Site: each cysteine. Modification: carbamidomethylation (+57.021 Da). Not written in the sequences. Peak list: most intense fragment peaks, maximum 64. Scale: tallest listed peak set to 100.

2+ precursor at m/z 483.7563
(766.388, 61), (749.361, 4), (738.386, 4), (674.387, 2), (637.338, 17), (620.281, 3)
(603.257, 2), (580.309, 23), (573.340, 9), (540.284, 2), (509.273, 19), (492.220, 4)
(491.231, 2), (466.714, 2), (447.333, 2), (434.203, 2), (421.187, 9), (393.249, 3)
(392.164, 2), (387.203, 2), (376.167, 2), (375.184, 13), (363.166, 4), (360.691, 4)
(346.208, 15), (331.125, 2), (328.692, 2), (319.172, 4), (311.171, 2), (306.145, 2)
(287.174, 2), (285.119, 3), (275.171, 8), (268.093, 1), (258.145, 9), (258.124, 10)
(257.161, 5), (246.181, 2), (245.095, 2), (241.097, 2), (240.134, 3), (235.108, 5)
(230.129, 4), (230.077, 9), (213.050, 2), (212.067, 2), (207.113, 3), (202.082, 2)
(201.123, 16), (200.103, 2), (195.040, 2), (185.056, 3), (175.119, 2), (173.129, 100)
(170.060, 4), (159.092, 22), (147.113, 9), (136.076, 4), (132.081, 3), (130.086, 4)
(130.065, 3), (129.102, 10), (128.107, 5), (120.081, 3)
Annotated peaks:
- 147.11: y1
- 275.17: y2
- 346.21: y3
- 509.27: y4
- 580.31: y5
- 766.39: y6
- 201.12: b2
- 387.20: b3
- 129.10: y1-18
- 130.09: y1-17
- 257.16: y2-18
- 258.15: y2-17
- 749.36: y6-17
- 375.18: y6-17^2
- 173.13: a2
- 200.10: int. AQ
- 207.11: int. AY-28
- 230.13: int. WA-28
- 235.11: int. AY
- 258.12: int. WA
- 306.15: int. AYA
- 363.17: int. YAQ
- 421.19: int. WAY
- 434.20: int. AYAQ
- 492.22: int. WAYA
- 136.08: imm Y
- 159.09: imm W
Ranking:
* TVWAYAQK (99%)
Mods: none
Theoretical neutral mass: 965.4971 Da
Explained intensity: 76%
Bond coverage: 6 of 7
Precursor neutral mass: 965.498 Da
Specificity: one end was not made by the enzyme

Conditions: EVs from cells on MRS agar by differential centrifugation; 20 µg protein in SDS Tris buffer, sonicated, TCA precipitated, Trypsin/Lys-C digested; nanoLC (UltiMate 3000) with Q Exactive HF, data-dependent MS/MS. Recorded for this sample: organism: Lactiplantibacillus plantarum; strain: PCM 2675; material: extracellular vesicles; medium: MRS agar. Enzyme used for proteolysis: trypsin. The instrument in this experiment was Q Exactive HF.